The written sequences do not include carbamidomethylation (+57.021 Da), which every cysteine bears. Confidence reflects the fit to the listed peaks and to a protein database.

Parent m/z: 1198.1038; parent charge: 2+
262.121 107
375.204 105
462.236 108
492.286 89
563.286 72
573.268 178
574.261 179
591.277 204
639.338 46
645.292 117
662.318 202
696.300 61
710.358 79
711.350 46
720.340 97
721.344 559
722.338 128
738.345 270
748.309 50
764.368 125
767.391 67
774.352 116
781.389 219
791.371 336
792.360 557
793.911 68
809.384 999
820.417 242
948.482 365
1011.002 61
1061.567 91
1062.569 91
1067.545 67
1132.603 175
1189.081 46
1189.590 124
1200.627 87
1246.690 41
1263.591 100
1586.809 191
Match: FNLSEFAPEDIAIQVNDTMLK
How sure: 99%
Mods: none; Elemental formula: C107H167N25O35S; Mass error: +6.4 ppm; Intensity explained: 73%; Cleavages seen: 11 of 20; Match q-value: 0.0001; Observed mass: 2394.193 Da
Assignments:
  492.286 y4
  820.417 y7 +VND
  948.482 y8 +Q
  1061.567 y9 +I
  1132.603 y10 +A
  1586.809 y14
  793.911 y14(2+)
  1011.002 y18(2+)
  1067.545 y19(2+) +L
  262.121 b2 +FN
  375.204 b3 +L
  462.236 b4 +S
  591.277 b5 +E
  738.345 b6 +F
  809.384 b7 +A
  1263.591 b11
  573.268 b5-H2O
  720.340 b6-H2O
  791.371 b7-H2O
  792.360 b7-NH3
  563.286 a5
  781.389 a7
  1189.081 parent-H2O(2+)
  1189.590 parent-NH3(2+)
  639.338 internal PEDIAI
  1062.569 y9 isotope

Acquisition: Sampled organism(s): Adineta vaga. Enzyme: trypsin. MS used: timsTOF Pro.